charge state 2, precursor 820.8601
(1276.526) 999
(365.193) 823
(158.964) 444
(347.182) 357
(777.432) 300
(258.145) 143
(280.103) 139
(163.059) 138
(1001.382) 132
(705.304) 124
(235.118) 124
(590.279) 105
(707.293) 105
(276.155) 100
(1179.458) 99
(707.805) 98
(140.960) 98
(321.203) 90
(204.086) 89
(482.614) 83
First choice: LNHPSQGSDDAQDEK
Certainty: fairly confident, 90%
Mods: none
Formula: C65H101N21O29
Theoretical neutral mass: 1639.7074 Da
Error: -1.1 ppm
Backbone bonds with an ion: 5 of 14
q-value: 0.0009
Protein match: Peptide transporter PTR2 (PTR2, P32901)
Stretches of unproven order: L1-N2, P4-D9, A11-D13, E14-K15
Peak identities:
1276.526,y12
365.193,b3
347.182,b3-H2O
258.145,y2-H2O
705.304,y6
235.118,internal HP
590.279,y5
707.293,y13++
276.155,y2

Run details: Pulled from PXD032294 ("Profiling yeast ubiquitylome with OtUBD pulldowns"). The sample comes from Saccharomyces cerevisiae. Sample details: material: whole cell lysate, affinity pulldown eluate; medium: YPD; time: mid-exponential phase. The digesting enzyme was trypsin. The instrument used was Q Exactive.